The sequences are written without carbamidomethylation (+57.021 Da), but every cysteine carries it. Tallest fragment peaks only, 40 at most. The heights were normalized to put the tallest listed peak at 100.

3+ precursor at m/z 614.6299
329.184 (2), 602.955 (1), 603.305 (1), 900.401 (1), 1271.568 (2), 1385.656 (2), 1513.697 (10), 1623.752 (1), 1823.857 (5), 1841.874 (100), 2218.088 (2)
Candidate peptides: {"K[Lactyl]QELEEICHDLEAR": "40%"}
Measured neutral mass: 1840.868 Da
Explained peaks: 329.184 is b2, 603.305 is y5, 900.401 is y7, 1271.568 is y10, 1513.697 is y12, 1623.752 is y13-H2O, 1841.874 is prec

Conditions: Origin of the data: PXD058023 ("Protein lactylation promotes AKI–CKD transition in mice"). The sample was obtained from Mus musculus. The peptides result from digestion with trypsin. For these measurements the instrument was timsTOF Pro. Multiply charged fragments may be listed at their singly charged m/z, since the data were charge-deconvoluted.